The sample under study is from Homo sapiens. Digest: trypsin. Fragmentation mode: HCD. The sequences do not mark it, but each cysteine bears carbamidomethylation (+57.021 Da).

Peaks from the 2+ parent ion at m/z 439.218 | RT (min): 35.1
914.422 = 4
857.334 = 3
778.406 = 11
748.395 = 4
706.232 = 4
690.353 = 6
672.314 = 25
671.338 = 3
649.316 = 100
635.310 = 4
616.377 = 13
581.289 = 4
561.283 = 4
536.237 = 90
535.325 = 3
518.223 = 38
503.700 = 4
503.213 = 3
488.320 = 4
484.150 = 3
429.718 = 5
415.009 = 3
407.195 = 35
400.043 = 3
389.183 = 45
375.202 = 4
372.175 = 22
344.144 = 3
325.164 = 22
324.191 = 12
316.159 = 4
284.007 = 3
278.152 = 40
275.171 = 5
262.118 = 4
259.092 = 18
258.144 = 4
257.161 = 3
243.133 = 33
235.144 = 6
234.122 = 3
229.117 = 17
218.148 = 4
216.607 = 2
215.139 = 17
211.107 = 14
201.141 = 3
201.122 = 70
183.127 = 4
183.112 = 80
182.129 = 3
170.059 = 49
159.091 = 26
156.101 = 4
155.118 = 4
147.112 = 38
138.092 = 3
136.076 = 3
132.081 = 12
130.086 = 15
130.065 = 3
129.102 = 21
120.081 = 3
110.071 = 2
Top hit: Q(+0.98)VLEEMK (confidence 99%)
Modified residues: deamidation on Q1; Formula: C37H64N8O14S; Bonds covered: 6 of 6; Protein match: DNA replication complex GINS protein PSF1 (GINS1, Q14691); Protein positions: 31-37; Organism: Homo sapiens; Precursor neutral mass: 876.421 Da
Matched peaks: 129.102: y1-H2O, 130.086: y1-NH3, 147.112: y1, 201.122: a2, 211.107: b2-H2O, 215.139: int(LE-CO), 229.117: b2, 243.133: int(LE), 259.092: int(EE), 278.152: y2, 316.159: y5-H2O^2+, 324.191: b3-H2O, 325.164: y5^2+, 372.175: int(LEE), 389.183: y3-H2O, 407.195: y3, 503.213: int(LEEM), 518.223: y4-H2O, 536.237: y4, 649.316: y5, 748.395: y6